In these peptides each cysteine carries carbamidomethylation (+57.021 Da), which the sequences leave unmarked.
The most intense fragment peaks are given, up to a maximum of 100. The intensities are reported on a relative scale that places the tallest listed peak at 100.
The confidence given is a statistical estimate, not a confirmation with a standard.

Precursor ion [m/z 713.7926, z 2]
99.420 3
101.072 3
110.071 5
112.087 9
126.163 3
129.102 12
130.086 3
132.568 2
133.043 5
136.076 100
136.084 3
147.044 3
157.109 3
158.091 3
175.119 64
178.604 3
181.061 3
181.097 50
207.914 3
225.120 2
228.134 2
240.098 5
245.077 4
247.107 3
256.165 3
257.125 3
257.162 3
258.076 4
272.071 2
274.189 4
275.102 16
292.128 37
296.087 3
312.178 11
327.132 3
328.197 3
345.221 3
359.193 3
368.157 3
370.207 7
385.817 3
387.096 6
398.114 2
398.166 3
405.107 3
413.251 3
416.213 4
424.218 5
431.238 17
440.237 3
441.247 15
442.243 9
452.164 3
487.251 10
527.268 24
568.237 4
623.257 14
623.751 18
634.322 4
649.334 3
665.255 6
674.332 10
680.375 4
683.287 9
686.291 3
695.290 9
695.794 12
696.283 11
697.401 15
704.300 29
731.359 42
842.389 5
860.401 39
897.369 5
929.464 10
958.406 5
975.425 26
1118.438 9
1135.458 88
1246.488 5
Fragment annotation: 175.12 (y1 +R) | 312.18 (y2 +H) | 440.24 (y3 +Q) | 527.27 (y4 +S) | 674.33 (y5 +F) | 731.36 (y6 +G) | 860.40 (y7 +E) | 975.43 (y8 +D) | 1135.46 (y9 +C) | 568.24 (y9 2+) | 292.13 (b2 +YQ) | 452.16 (b3 +C) | 157.11 (y1-H2O) | 158.09 (y1-NH3) | 842.39 (y7-H2O) | 958.41 (y8-NH3) | 1118.44 (y9-NH3) | 1246.49 (y10-NH3) | 623.26 (y10-H2O 2+) | 623.75 (y10-NH3 2+) | 275.10 (b2-NH3) | 245.08 (int. DE) | 387.10 (int. CDE-H2O) | 405.11 (int. CDE) | 101.07 (Q immonium) | 110.07 (H immonium) | 112.09 (R-NH3 immonium) | 133.04 (C(cam) immonium) | 136.08 (Y immonium)
Peptide call: YQCDEGFSQHR
Confidence: near certain
Other candidates: none found
Modifications: only the fixed ones
Calculated monoisotopic mass: 1425.5732 Da
Error: -1.8 ppm
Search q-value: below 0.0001
Source protein: Neurocan core protein (Ncan, P55066)
Residues: 1194-1204
Organism: Mus musculus

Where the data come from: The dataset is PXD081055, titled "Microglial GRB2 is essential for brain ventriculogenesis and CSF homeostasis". The sample is from Mus musculus. Whole brain lysed in RIPA, reduced, alkylated, chloroform/methanol precipitated, LysC/trypsin digested, C18 desalted; nanoLC (nanoACQUITY C18, 180 min gradient) on Q Exactive Plus, data-dependent top-20 HCD, label-free quantification. The sample: material: whole brain; genotype: microglia-specific Grb2 knockout (Cx3cr1-Cre Grb2 fl/fl); health: hydrocephalus. The protease used was trypsin. Acquired on Q Exactive Plus with HCD.